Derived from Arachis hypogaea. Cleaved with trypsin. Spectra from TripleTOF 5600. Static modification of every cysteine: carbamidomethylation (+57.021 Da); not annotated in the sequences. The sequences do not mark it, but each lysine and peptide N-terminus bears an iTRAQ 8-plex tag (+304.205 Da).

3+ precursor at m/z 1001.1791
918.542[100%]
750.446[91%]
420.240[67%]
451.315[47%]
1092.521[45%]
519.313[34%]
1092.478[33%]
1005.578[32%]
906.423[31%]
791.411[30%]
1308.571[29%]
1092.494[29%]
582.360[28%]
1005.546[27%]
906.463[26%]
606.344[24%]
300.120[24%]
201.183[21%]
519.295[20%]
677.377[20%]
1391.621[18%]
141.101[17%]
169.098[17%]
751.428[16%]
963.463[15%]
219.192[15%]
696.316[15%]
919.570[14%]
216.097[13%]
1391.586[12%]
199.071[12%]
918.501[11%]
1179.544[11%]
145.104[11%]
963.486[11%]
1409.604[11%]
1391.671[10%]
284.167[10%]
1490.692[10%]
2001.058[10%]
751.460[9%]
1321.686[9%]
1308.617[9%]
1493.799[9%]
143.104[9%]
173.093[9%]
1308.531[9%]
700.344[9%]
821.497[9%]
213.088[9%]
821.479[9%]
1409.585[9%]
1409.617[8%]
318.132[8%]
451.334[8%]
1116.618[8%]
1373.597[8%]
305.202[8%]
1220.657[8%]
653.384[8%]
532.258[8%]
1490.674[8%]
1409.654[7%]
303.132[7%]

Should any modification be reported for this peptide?
No modification to report.

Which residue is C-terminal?
K (lysine).

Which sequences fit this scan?
DVSANDGESETVTATSQSPAPAMK, probability 99%

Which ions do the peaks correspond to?
- 451.315: y1
- 582.360: y2
- 653.384: y3
- 750.446: y4
- 821.479: y5
- 918.542: y6
- 1005.578: y7
- 1220.657: y9
- 1321.686: y10
- 1493.799: y12
- 420.240: b1
- 519.313: b2
- 606.344: b3
- 677.377: b4
- 791.411: b5
- 906.463: b6
- 963.463: b7
- 1092.521: b8
- 1179.544: b9
- 1308.571: b10
- 1409.617: b11
- 1116.618: y8-NH3
- 1391.621: b11-H2O
- 1490.692: b12-H2O
- 141.101: internal PA-CO
- 169.098: internal PA
- 173.093: internal TA
- 216.097: internal SQ
- 300.120: internal SET-H2O
- 303.132: internal SQS
- 318.132: internal SET